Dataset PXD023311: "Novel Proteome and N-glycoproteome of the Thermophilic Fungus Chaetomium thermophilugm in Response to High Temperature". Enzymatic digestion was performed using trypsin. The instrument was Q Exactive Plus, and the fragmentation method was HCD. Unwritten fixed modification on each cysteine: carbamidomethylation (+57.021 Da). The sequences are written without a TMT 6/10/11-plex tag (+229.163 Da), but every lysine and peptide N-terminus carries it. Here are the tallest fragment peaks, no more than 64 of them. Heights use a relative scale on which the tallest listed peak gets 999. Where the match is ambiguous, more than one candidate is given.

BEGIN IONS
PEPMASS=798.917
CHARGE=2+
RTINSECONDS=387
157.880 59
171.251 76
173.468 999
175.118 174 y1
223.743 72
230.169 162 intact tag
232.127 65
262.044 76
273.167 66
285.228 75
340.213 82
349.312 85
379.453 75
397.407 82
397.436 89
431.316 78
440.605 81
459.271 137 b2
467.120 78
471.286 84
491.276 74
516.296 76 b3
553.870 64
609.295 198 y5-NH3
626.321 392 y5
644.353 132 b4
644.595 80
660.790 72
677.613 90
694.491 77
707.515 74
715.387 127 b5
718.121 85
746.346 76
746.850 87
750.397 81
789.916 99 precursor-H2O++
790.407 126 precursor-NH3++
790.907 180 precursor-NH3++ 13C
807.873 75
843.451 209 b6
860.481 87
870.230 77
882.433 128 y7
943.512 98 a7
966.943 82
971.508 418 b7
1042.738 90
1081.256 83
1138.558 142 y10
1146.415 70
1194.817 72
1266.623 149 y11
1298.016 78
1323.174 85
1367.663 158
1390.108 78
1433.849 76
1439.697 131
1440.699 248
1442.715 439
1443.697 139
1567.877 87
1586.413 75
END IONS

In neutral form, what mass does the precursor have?
That works out to 1595.819 Da: (m/z − 1.00728) × 2.

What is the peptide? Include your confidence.
TQGQAQQPPQER [near certain]